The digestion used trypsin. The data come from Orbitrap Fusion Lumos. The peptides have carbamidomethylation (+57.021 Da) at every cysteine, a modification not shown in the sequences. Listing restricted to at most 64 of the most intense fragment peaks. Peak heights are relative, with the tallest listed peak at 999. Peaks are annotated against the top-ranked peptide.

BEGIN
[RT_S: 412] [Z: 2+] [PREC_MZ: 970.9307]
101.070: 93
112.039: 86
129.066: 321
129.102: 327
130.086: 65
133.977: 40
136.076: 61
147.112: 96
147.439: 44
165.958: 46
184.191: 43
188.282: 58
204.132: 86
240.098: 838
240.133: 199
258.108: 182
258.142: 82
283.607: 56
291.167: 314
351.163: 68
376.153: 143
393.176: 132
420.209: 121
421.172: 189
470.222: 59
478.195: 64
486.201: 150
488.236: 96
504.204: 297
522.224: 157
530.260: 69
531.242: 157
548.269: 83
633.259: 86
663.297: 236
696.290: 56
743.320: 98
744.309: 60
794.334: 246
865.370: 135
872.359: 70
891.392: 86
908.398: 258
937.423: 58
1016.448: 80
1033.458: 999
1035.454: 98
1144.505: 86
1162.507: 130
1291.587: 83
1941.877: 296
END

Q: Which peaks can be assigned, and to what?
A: y1 +K 147.112, y2 +G 204.132, y3 +S 291.167, y4 +E 420.209, y5 +Q 548.269, y6 +D 663.297, y7 +M 794.334, y8 +A 865.370, y10 +PA 1033.458, y11 +E 1162.507, b2 +(+42.01)-SQ 258.108, b3 +Y 421.172, b4 +T 522.224, b7 +EKE 908.398, y1-H2O 129.102, y1-NH3 130.086, y5-H2O 530.260, y5-NH3 531.242, y10-NH3 1016.448, y11-H2O 1144.505, b2-H2O 240.098, b4-H2O 504.204, b5-H2O 633.259, a3 393.176, internal PAA 240.133, internal EK 258.142, internal PAAMD 486.201, internal TEKE 488.236, immonium Q 101.070, immonium Y 136.076

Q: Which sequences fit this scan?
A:
1) (+42.01)-SQYTEKEPAAMDQESGK: very high, 99%

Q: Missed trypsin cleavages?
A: 1 missed: after K6.